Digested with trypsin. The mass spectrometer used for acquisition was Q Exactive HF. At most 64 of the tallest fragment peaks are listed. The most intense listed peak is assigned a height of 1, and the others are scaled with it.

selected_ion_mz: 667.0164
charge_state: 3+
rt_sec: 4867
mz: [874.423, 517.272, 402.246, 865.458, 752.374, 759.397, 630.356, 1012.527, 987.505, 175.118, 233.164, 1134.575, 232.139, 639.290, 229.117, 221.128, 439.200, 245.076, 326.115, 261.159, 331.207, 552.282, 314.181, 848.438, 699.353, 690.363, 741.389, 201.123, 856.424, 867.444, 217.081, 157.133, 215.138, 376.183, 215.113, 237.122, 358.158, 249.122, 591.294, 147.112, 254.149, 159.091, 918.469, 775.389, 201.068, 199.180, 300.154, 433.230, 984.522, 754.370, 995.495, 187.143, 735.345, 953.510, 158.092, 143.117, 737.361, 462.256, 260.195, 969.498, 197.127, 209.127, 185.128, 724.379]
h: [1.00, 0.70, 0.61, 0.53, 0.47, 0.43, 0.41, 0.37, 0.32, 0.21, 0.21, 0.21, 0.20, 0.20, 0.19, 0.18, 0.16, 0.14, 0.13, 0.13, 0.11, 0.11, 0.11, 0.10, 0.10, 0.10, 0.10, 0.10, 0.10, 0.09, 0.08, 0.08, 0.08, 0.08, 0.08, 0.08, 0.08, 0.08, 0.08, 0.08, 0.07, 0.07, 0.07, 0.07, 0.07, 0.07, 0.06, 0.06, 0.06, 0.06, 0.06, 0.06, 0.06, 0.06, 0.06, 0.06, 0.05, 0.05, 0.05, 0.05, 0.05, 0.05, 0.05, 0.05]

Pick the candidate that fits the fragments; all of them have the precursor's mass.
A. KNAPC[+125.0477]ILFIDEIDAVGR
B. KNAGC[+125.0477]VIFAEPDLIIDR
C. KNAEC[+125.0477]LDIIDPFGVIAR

The answer is A. The counts of b and y ions that match are 16 for A, 2 for B and 2 for C.

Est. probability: 99%
Fragment ions: y1-NH3 at 158.09 | y1 at 175.12 | int ID-CO at 201.12 | y2-NH3 at 215.11 | int DE-CO at 217.08 | int ID at 229.12 | y2 at 232.14 | int LF-CO at 233.16 | int DE at 245.08 | int LF at 261.16 | int IDA at 300.15 | b3 at 314.18 | int PC[+125.0477] at 326.12 | y3 at 331.21 | int IDE at 358.16 | int FID at 376.18 | y4 at 402.25 | b7++ at 433.23 | int PC[+125.0477]I at 439.20 | y5 at 517.27 | int PC[+125.0477]IL at 552.28 | y6 at 630.36 | b5 at 639.29 | int PC[+125.0477]ILF at 699.35 | a6 at 724.38 | b6-NH3 at 735.35 | y7-H2O at 741.39 | b6 at 752.37 | y7 at 759.40 | b7-NH3 at 848.44 | b7 at 865.46 | y8 at 874.42 | y9-H2O at 969.50 | y9 at 987.51 | b8-NH3 at 995.50 | b8 at 1012.53 | y10 at 1134.58